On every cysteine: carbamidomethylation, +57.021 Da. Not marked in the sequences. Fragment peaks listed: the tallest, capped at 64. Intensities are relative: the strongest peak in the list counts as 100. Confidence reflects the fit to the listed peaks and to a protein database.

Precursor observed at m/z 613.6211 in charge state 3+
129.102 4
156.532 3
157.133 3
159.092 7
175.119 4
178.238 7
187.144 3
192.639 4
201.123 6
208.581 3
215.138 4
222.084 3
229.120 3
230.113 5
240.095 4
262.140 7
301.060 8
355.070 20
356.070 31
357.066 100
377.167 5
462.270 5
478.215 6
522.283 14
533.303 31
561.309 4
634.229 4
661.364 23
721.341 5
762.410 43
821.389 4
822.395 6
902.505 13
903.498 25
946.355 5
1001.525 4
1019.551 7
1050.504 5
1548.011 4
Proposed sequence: MDSNWWGSITQASTVR (confidence 0.90)
Molecular formula: C79H119N23O26S
Calculated monoisotopic mass: 1837.8417 Da
Explained intensity: 29%
Cleavages seen: 7 of 15
Measured neutral mass: 1837.841 Da
Order taken from the database: M1-W5, G7-I9, S13-V15
Fragment assignments: 159.092 -> immonium W, 175.119 -> y1, 462.270 -> y4, 533.303 -> y5, 634.229 -> b5, 661.364 -> y6, 762.410 -> y7, 946.355 -> b8-H2O, 1019.551 -> y10

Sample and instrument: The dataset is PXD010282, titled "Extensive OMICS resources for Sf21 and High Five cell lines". Species in the dataset: Spodoptera frugiperda and Trichoplusia ni. Conditions of this sample: strain: High Five; material: cells; extract: tryptic peptides, high pH reversed-phase prefractionated; method: MaxQuant Andromeda peak list, HCD FTMS. The proteins underwent trypsin digestion. Fragment peaks have been charge-reduced to 1+ wherever their charge could be determined.